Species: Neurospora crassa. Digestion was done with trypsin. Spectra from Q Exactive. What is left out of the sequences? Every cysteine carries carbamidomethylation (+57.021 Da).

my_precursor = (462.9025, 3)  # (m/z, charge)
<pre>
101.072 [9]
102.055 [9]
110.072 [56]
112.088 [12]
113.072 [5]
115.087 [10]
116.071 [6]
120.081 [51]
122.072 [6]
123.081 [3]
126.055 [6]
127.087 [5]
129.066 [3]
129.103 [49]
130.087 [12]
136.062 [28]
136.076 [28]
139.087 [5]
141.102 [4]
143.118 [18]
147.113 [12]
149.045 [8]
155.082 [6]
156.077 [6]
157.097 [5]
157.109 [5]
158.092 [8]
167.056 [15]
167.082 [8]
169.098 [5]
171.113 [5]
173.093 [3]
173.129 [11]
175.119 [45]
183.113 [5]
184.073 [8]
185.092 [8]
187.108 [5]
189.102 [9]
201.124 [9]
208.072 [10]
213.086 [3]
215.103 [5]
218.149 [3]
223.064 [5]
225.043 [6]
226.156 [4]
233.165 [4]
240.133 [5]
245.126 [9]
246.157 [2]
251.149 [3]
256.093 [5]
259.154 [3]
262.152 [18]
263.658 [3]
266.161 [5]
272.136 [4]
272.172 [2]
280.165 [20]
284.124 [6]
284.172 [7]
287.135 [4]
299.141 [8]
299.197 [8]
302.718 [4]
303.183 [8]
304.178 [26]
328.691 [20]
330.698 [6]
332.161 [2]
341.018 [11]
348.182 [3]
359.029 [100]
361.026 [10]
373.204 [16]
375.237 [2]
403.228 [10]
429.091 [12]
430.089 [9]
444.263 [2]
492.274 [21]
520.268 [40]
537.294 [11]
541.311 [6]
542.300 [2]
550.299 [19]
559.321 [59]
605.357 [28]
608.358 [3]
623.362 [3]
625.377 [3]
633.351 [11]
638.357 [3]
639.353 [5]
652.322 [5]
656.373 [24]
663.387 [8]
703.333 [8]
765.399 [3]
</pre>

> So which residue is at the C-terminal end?
Arginine [R].

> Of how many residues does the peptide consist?
11 amino acid residues.

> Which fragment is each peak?
112.09 imm R-NH3 | 120.08 imm F | 157.11 y1-H2O | 158.09 y1-NH3 | 175.12 y1 | 245.13 y2-NH3 | 262.15 y2 | 280.17 y5 2+ | 304.18 b2 | 328.69 y6 2+ | 373.20 b3-H3PO4 | 375.24 y3 | 444.26 y4-H2O | 520.27 b4-H3PO4 | 541.31 y5-H2O | 542.30 y5-NH3 | 559.32 y5 | 633.35 b5-H3PO4 | 638.36 y6-H2O | 639.35 y6-NH3 | 656.37 y6

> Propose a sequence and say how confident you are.
* RFS(+79.97)FIPPSLSR - high, 99%

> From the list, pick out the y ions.
y1, y2, y3, y5 and y6.